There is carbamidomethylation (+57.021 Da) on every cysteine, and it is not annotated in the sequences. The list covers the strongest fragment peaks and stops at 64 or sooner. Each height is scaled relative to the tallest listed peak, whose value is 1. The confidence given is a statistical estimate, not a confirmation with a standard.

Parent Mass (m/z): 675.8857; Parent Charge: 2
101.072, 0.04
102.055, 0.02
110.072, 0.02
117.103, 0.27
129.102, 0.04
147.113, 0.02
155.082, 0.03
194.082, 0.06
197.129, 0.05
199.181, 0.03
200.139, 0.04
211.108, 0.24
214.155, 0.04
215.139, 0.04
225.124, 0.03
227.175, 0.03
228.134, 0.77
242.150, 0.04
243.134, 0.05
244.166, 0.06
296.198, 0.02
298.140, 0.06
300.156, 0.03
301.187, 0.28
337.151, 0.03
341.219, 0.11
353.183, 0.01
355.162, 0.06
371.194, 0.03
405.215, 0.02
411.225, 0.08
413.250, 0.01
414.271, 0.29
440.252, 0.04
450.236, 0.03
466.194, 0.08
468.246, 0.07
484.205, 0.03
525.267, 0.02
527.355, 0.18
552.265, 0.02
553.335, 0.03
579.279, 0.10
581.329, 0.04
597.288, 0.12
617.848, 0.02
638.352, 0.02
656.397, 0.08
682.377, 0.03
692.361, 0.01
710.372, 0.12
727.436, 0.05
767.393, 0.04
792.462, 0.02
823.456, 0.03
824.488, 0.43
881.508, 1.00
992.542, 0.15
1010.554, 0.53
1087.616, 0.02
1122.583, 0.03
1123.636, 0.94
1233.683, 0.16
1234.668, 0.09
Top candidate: VQLEGPAEIIGPK, near certain
PTMs: none; Molecular formula: C61H103N15O19; Monoisotopic mass: 1349.7555 Da; Precursor mass error: +1.0 ppm; Share of listed intensity explained: 82%; Bonds covered: 11 of 12; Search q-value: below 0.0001; Source protein: Beta-galactosidase (lacZ, A0A0B7GXG2); Protein positions: 702-714; Neutral mass: 1349.757 Da
Fragment ions: 147.113 is y1, 244.166 is y2, 301.187 is y3, 414.271 is y4, 527.355 is y5, 656.397 is y6, 727.436 is y7, 824.488 is y8, 881.508 is y9, 1010.554 is y10, 1123.636 is y11, 228.134 is b2, 341.219 is b3, 129.102 is y1-H2O, 992.542 is y10-H2O, 1233.683 is y12-H2O, 1234.668 is y12-NH3, 211.108 is b2-NH3, 200.139 is a2, 155.082 is internal-GP, 199.181 is internal-II-CO, 214.155 is internal-QL-CO, 215.139 is internal-LE-CO, 225.124 is internal-LE-H2O, 227.175 is internal-II, 242.150 is internal-QL, 243.134 is internal-LE, 298.140 is internal-PAE, 300.156 is internal-LEG, 353.183 is internal-QLE-H2O, 355.162 is internal-EGPA, 371.194 is internal-QLE, 411.225 is internal-PAEI, 581.329 is internal-PAEIIG, 101.072 is imm(Q), 102.055 is imm(E)

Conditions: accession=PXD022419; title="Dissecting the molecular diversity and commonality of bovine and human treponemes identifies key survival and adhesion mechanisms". Sample conditions: organism: Treponema phagedenis; material: cell pellet. The digest was prepared with trypsin. Instrument for these spectra: Q Exactive.